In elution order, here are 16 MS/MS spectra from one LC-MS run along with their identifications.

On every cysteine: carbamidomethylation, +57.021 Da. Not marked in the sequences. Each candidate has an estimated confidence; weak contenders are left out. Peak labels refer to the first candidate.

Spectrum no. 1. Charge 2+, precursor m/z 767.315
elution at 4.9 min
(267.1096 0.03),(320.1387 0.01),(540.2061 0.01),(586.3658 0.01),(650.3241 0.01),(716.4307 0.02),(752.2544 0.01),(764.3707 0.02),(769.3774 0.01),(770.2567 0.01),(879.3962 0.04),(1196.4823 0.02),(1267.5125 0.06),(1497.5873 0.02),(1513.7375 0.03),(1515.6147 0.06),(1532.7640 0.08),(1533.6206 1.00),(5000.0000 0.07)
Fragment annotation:
267.1096 b2
320.1387 b3-18
540.2061 b5
650.3241 y5
752.2544 b7-18
764.3707 y6
770.2567 b7
879.3962 y7
1196.4823 y10
1267.5125 y11
1533.6206 precursor
Leading candidate: HEASDDDNYSQPR (secure, 99%)
Share of listed intensity explained: 80%

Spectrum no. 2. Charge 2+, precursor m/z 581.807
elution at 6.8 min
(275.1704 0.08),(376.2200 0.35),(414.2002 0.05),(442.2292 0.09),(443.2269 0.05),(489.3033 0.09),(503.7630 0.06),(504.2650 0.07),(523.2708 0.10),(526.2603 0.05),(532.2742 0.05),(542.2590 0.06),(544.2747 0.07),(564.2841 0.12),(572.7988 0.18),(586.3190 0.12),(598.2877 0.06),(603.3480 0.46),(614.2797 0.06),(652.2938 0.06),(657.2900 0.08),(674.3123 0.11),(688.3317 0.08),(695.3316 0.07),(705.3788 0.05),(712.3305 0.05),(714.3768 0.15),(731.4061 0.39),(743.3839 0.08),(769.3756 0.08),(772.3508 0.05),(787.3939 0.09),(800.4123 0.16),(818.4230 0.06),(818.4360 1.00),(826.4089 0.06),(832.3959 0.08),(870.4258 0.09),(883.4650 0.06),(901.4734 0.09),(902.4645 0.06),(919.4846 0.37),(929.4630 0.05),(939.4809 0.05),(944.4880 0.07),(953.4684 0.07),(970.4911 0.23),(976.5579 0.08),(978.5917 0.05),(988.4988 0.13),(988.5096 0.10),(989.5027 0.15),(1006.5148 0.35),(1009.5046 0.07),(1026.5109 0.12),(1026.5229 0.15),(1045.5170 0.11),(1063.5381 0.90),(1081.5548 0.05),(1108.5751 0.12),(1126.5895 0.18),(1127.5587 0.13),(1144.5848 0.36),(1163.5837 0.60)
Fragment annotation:
275.1704 y2
376.2200 y3
414.2002 b5-18
443.2269 SQNI internal
489.3033 y4
503.7630 y9^2
504.2650 y9^2 isotope
523.2708 y10-18^2
532.2742 y10^2
542.2590 b6-18
572.7988 precursor-18^2
586.3190 y5-17
603.3480 y5
657.2900 b7-17
674.3123 b7
714.3768 y6-17
731.4061 y6
769.3756 b8-18
787.3939 b8
818.4360 y7
870.4258 b9-18
901.4734 y8-18
902.4645 y8-17
919.4846 y8
988.5096 y9-18
989.5027 y9-17
1006.5148 y9
1045.5170 y10-18
1063.5381 y10
Leading candidate: VGSTSQNITQK (secure, 99%)
Share of listed intensity explained: 61%
Probably mixed in: HSLLDEHQGK/2 at m/z 582.29, with b6 695.3316, y7 826.4089, b7 832.3959, y9 1026.5229

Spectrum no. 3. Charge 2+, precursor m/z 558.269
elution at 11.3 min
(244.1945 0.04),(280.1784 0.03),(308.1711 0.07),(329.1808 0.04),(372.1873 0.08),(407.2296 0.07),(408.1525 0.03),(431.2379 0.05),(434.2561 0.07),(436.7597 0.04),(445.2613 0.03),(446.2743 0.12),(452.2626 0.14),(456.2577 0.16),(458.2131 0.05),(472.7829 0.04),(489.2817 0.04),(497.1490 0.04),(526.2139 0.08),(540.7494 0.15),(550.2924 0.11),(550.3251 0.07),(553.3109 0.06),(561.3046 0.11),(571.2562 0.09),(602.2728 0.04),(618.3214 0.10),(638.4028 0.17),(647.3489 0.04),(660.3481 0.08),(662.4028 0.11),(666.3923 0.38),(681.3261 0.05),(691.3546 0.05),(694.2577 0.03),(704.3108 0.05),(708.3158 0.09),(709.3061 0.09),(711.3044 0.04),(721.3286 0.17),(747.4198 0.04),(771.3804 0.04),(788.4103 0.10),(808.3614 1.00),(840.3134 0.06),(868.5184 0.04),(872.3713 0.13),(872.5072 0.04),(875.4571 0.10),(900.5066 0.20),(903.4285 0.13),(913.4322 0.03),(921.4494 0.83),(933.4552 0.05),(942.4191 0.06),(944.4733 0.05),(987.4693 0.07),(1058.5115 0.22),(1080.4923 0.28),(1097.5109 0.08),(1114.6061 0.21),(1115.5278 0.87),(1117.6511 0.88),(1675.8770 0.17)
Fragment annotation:
280.1784 a3
308.1711 b3
446.2743 y4
561.3046 y5
704.3108 y6-17
721.3286 y6
808.3614 y7
903.4285 y8-18
921.4494 y8
1058.5115 y9
1115.5278 precursor
Leading candidate: GHLSCDGLTR (secure, 99%)
Share of listed intensity explained: 40%

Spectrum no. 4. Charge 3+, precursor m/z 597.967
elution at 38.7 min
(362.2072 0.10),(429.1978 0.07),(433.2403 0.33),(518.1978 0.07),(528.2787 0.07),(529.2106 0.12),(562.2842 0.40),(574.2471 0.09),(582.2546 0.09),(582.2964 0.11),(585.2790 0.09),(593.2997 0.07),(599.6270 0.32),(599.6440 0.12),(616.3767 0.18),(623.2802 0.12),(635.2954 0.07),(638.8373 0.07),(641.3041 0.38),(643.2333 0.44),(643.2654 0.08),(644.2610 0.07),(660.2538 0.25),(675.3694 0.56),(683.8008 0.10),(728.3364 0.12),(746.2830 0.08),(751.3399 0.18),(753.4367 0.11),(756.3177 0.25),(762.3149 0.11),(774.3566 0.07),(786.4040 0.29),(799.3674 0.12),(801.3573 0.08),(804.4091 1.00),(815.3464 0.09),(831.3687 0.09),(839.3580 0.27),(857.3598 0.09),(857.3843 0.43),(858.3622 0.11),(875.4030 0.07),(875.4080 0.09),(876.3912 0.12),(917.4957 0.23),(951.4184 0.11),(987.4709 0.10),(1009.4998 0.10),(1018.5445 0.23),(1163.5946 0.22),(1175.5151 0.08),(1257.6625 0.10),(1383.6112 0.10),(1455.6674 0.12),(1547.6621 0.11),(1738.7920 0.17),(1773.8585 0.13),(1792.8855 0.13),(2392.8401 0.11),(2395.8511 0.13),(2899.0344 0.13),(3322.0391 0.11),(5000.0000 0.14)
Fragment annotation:
362.2072 y3
429.1978 b7-18^2
433.2403 y4
529.2106 b4-17
562.2842 y5
675.3694 y6
774.3566 b6
786.4040 y7-18
804.4091 y7
857.3843 b7-18
858.3622 b7-17
875.4030 b7
917.4957 y8
1018.5445 y9
Leading candidate: QKCEDITIELEASQK (secure, 99%)
Share of listed intensity explained: 38%

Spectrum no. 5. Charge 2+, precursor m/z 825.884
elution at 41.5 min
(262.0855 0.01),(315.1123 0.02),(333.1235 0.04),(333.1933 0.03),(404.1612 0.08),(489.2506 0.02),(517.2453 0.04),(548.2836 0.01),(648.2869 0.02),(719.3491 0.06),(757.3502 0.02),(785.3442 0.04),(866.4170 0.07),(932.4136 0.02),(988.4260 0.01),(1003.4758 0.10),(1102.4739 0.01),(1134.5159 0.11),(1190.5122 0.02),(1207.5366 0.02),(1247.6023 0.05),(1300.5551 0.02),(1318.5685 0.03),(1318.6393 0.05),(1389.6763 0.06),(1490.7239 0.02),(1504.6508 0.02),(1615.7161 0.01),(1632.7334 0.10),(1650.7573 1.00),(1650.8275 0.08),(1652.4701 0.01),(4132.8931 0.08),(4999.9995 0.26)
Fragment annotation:
262.0855 b2
315.1123 b3-18
333.1235 b3
333.1933 y2
404.1612 b4
489.2506 a5
517.2453 b5
548.2836 y4
648.2869 b6
719.3491 y6
757.3502 a7
785.3442 b7
866.4170 y7
932.4136 b8
1003.4758 y8
1134.5159 y9
1190.5122 b11
1247.6023 y10
1300.5551 b12-18
1318.5685 b12
1318.6393 y11
1389.6763 y12
1490.7239 y13
1504.6508 b13
1650.7573 precursor
Leading candidate: CTAAIMHFGNSQWK (secure, 99%)
Share of listed intensity explained: 77%

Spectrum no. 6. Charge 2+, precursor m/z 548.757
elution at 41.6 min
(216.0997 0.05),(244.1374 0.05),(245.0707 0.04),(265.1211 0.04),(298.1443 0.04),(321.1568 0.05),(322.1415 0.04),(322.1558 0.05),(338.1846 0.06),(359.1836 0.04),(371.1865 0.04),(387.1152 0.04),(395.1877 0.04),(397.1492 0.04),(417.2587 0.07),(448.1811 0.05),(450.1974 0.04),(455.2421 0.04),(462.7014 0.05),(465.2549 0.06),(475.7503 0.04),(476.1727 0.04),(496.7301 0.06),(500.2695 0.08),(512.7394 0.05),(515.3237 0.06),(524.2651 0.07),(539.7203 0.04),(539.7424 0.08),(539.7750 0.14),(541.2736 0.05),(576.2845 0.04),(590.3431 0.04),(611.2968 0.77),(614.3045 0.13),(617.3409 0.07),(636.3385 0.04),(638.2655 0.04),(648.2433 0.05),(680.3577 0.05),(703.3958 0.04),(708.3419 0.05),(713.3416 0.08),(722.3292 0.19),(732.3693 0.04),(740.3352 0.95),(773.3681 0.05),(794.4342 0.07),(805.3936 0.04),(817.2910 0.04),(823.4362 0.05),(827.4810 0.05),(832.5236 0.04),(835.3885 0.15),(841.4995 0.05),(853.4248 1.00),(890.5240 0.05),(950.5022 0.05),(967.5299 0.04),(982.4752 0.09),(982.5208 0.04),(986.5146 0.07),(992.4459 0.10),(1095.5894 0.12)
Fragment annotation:
216.0997 a2
321.1568 y2-17
338.1846 y2
524.2651 y3
611.2968 y4
722.3292 y5-18
740.3352 y5
853.4248 y6
982.4752 y7
Leading candidate: NELESWYR (secure, 99%)
Share of listed intensity explained: 51%

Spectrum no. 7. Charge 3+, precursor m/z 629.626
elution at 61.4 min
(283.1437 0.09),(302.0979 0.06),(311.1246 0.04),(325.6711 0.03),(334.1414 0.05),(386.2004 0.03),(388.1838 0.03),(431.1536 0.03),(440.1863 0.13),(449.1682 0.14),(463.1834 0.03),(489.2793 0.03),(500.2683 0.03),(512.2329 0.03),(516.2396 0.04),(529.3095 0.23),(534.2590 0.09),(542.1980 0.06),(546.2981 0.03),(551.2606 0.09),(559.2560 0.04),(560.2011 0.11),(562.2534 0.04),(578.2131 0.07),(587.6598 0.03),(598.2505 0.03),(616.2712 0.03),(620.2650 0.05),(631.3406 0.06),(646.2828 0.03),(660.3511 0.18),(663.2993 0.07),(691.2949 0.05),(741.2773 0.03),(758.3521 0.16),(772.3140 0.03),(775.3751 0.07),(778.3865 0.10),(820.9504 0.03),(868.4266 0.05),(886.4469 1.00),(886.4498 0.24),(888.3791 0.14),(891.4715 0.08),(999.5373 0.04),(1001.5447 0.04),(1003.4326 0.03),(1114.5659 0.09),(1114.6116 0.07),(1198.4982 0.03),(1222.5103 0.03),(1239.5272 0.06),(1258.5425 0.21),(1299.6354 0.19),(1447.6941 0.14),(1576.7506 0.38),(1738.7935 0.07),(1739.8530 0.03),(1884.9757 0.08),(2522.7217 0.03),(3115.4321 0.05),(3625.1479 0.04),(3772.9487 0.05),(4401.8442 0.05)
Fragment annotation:
283.1437 a2
302.0979 GED internal
334.1414 EFG internal
386.2004 y6-18^2
440.1863 b3
449.1682 FGED internal
463.1834 EFGE internal
500.2683 y8^2
529.3095 y4
660.3511 y5
868.4266 y7-18
886.4469 y7
999.5373 y8
1114.5659 y9
1447.6941 y12
1576.7506 y13
Leading candidate: FYEFGEDIPEMPERK (secure, 99%)
Share of listed intensity explained: 47%

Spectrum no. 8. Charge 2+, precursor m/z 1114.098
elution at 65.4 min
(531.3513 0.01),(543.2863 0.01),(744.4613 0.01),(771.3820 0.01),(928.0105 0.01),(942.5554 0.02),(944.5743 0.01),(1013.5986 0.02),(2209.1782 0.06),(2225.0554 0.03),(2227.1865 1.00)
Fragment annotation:
531.3513 y5
543.2863 b6
744.4613 y7
771.3820 b8
928.0105 y18^2
942.5554 y9
1013.5986 y10
2227.1865 precursor
Leading candidate: EGSVAVIDEADKAPTNVTGILK (probable, 90%)
Share of listed intensity explained: 92%

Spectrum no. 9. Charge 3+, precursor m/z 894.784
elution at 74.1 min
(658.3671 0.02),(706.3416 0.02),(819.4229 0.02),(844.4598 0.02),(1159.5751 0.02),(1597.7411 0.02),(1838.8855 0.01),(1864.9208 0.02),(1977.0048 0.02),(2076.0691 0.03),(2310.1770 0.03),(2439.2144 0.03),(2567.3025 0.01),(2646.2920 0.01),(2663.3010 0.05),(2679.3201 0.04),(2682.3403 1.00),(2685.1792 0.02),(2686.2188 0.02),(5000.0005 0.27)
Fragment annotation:
658.3671 y5
706.3416 b6
819.4229 b7
844.4598 y7
1597.7411 b14
1838.8855 b16
1977.0048 y17
2076.0691 y18
2310.1770 y20
2439.2144 y21
2567.3025 y22
2682.3403 precursor
Leading candidate: DKESFVLSEDFGKDLQSVQNLQR (probable, 90%)
Share of listed intensity explained: 73%

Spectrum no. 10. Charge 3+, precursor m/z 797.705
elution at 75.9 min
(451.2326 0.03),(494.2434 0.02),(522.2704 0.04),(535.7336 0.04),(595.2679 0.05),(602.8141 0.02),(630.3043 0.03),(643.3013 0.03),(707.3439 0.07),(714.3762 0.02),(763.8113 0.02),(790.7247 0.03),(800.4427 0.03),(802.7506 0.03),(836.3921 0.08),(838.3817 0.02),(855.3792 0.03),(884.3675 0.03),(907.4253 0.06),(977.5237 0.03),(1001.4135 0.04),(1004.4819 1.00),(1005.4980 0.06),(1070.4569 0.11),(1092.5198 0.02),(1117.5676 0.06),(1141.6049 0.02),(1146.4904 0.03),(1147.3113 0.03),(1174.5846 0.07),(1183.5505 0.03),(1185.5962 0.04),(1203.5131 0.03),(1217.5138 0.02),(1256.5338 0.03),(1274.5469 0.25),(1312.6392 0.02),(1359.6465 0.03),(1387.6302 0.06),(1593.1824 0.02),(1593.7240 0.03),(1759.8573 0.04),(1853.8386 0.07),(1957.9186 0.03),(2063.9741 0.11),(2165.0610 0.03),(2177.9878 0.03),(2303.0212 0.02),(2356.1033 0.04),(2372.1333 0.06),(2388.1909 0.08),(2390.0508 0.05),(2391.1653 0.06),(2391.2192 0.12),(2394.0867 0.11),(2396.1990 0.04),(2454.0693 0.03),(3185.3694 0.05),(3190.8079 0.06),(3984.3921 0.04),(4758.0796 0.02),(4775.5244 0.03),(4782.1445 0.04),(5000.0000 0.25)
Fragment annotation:
451.2326 y3
522.2704 y4
535.7336 b9^2
707.3439 y6
836.3921 y7
907.4253 y8
1004.4819 y9
1070.4569 b9
1117.5676 y10
1174.5846 y11
1217.5138 b10
1256.5338 b11-18
1274.5469 b11
1387.6302 b12
Leading candidate: VIHCMGWDAFGLPAENAAFER (probable, 90%)
Share of listed intensity explained: 46%

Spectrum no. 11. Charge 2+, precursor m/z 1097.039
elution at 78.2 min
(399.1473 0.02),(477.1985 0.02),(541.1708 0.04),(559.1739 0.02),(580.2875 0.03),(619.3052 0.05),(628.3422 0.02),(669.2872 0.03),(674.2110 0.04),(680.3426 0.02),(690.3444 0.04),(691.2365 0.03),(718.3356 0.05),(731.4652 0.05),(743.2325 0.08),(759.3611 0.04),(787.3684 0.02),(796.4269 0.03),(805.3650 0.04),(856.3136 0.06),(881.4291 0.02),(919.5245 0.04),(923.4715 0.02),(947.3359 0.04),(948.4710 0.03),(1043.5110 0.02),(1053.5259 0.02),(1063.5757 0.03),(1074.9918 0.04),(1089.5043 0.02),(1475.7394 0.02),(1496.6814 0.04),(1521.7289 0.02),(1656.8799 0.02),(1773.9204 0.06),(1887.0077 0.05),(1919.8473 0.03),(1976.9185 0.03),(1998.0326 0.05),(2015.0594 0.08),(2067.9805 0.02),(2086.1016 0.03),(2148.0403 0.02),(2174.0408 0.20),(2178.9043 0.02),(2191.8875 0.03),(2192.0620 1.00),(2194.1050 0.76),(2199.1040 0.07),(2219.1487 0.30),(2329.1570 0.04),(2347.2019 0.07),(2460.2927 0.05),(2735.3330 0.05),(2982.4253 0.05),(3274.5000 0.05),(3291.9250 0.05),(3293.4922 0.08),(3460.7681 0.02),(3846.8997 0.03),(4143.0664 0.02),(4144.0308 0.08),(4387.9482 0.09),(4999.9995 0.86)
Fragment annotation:
477.1985 b4
619.3052 y5
690.3444 a7
718.3356 b7
787.3684 b8-18
805.3650 b8
923.4715 y17^2
948.4710 y8
1475.7394 y13
Leading candidate: FAEEAGISLNNVDLTSLDER (probable, 90%)
Share of listed intensity explained: 6%

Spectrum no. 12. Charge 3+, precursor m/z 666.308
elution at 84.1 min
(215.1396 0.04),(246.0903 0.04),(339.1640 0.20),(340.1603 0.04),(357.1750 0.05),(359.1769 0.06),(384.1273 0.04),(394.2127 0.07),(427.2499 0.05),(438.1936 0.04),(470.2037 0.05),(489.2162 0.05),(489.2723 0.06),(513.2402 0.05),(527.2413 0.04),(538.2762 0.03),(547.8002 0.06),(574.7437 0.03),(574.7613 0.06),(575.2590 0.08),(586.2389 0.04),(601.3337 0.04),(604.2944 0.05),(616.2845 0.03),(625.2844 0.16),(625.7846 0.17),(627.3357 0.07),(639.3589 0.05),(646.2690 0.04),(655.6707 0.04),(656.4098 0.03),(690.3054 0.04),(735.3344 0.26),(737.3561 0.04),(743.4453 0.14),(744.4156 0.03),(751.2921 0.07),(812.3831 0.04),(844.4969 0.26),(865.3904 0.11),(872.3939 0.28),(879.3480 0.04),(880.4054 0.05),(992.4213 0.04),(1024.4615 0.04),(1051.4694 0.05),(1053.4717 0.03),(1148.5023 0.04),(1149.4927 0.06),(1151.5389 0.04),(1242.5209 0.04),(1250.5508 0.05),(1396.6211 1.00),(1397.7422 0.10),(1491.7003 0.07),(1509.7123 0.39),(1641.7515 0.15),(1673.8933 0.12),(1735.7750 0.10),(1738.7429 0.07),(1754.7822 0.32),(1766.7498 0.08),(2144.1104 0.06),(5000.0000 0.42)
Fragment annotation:
215.1396 a2
246.0903 NM internal
339.1640 b3-18
357.1750 b3
359.1769 LNM internal
470.2037 b4-18
489.2723 y5
574.7613 y10^2
575.2590 y10^2 isotope
604.2944 y6
616.2845 y11-18^2
625.2844 y11^2
625.7846 y11^2 isotope
690.3054 y12-17^2
735.3344 y7
872.3939 y8
1148.5023 y10
1396.6211 y12
1491.7003 y13-18
1509.7123 y13
1754.7822 y15
Leading candidate: ELNMIFTFEHMDLDGGK (secure, 99%)
Share of listed intensity explained: 53%
Probably mixed in: LPEHCVEWVTSILWPK/3 at m/z 665.34, with y5 656.4098, y6 743.4453, y7 844.4969, b7 865.3904, b8 1051.4694

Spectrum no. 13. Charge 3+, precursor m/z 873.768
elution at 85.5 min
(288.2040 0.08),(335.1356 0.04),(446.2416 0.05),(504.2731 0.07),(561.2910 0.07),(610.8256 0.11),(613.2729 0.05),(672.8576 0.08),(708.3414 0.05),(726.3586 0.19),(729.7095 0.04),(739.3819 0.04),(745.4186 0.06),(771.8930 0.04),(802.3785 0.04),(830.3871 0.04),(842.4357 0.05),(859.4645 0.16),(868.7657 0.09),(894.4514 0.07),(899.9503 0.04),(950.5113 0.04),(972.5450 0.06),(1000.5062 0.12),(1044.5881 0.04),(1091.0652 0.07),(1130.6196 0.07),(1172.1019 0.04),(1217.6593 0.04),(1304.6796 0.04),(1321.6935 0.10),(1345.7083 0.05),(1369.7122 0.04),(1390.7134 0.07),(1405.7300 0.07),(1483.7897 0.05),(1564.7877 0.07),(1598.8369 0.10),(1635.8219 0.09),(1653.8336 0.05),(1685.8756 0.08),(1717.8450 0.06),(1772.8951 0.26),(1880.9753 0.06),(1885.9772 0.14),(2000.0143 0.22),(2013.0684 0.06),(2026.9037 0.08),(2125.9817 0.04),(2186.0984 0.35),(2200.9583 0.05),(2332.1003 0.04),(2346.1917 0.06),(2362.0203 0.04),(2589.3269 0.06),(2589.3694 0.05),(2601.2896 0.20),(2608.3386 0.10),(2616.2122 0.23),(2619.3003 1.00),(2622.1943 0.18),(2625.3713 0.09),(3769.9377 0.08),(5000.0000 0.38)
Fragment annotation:
288.2040 y2
335.1356 b3
504.2731 y4
830.3871 b7-17
1000.5062 y18^2
1483.7897 y13
1598.8369 y14
1685.8756 y15
1772.8951 y16
1885.9772 y17
2000.0143 y18
2186.0984 y19
2332.1003 b21
2619.3003 precursor
Leading candidate: YNGVWNLSSDQGNLGIFHITDIR (probable, 90%)
Share of listed intensity explained: 39%

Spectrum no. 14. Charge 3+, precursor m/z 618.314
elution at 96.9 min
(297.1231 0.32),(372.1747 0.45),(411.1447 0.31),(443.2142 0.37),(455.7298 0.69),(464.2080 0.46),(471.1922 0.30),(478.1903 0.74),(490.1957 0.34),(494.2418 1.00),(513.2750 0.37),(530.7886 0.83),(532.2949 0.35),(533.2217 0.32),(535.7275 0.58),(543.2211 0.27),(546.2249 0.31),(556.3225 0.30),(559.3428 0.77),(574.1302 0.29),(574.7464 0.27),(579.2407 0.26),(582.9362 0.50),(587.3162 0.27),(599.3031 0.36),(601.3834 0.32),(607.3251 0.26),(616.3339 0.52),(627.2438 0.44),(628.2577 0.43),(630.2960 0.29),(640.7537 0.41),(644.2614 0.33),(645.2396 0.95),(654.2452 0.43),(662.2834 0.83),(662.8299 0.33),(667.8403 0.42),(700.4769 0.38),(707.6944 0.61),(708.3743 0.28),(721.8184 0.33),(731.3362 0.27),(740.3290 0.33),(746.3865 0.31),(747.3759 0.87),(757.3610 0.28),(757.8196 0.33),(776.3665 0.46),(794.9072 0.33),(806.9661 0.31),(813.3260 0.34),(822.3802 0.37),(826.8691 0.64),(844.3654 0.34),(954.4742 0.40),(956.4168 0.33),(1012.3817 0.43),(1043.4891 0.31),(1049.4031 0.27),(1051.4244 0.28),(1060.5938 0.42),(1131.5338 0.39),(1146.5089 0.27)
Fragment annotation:
464.2080 b4
530.7886 y9^2
559.3428 y5
579.2407 b5
662.2834 b6-18
1051.4244 b9-17
Leading candidate: TTFNDTICDILLDAIK (probable, 90%)
Share of listed intensity explained: 13%

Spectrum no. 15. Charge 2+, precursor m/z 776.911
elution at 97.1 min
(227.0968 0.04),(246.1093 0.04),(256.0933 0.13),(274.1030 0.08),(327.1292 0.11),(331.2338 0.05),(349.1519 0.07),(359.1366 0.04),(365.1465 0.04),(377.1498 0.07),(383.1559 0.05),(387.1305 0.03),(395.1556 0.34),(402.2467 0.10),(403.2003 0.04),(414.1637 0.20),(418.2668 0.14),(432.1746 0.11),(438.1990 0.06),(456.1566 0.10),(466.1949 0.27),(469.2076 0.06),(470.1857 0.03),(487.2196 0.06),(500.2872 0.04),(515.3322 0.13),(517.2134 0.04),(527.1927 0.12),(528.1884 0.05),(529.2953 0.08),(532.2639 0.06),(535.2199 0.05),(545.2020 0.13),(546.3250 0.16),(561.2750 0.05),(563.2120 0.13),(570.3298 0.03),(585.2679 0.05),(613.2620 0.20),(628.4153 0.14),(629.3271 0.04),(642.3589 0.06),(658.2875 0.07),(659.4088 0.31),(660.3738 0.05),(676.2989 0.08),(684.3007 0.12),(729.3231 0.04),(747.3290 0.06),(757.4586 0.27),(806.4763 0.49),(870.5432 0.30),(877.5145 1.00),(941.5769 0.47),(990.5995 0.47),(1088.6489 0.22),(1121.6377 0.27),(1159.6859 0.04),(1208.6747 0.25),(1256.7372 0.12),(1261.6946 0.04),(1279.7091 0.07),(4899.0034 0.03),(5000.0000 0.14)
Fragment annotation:
246.1093 a3
256.0933 b3-18
274.1030 b3
327.1292 b4-18
331.2338 y3
377.1498 SASM internal
403.2003 ASMI internal
414.1637 b5-18
418.2668 y4
432.1746 b5
529.2953 y5-17
535.2199 a6
545.2020 b6-18
546.3250 y5
563.2120 b6
658.2875 b7-18
659.4088 y6
676.2989 b7
729.3231 b8-18
747.3290 b8
806.4763 y7
877.5145 y8
990.5995 y9
1121.6377 y10
1208.6747 y11
1261.6946 y12-18
1279.7091 y12
Leading candidate: DASASMIAFLQSLAK (secure, 99%)
Share of listed intensity explained: 53%

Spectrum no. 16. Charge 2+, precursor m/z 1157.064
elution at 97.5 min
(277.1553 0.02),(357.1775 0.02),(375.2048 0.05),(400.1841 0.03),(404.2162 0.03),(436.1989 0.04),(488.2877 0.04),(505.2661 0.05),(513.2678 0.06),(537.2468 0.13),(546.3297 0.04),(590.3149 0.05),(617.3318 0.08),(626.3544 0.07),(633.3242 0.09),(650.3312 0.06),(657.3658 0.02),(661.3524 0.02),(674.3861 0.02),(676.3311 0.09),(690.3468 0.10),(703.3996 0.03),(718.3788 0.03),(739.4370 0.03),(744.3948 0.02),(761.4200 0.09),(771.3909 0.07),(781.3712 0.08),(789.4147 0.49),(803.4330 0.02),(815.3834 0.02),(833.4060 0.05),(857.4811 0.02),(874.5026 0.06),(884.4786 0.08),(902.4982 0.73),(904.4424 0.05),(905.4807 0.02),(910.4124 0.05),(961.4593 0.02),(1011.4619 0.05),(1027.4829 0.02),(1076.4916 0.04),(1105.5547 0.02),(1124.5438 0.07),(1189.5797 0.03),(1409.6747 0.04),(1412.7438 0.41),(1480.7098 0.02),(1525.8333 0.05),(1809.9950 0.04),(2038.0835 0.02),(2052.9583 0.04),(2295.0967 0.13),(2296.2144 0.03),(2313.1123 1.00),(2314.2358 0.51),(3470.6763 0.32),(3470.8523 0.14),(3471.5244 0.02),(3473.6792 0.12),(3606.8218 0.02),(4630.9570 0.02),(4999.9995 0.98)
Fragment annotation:
375.2048 b3
436.1989 y3
488.2877 b4
537.2468 y4
617.3318 b5
650.3312 y5
718.3788 b6
781.3712 y6
833.4060 b7
904.4424 b8
910.4124 y7
961.4593 b9
1011.4619 y8
1076.4916 b10
1124.5438 y9
1189.5797 b11
1409.6747 y12
1480.7098 y13
2052.9583 y18
2313.1123 precursor
Leading candidate: FLNLETDAGDILTEMITCTR (probable, 90%)
Share of listed intensity explained: 27%
Probably mixed in: YIIDQGVIPPLCELLSVADAK/2 at m/z 1157.62, with b2 277.1553, y4 404.2162, b4 505.2661, y6 590.3149, b5 633.3242, b6 690.3468, y7 703.3996, b7 789.4147, b8 902.4982, y10 1105.5547, y13 1412.7438, y14 1525.8333, y19 2038.0835

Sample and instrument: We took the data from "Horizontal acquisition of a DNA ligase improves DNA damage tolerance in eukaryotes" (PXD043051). The origin of the sample is Adineta vaga. Recorded for this sample: material: whole animal soluble protein extract. Digested with trypsin. These spectra were measured on timsTOF Pro.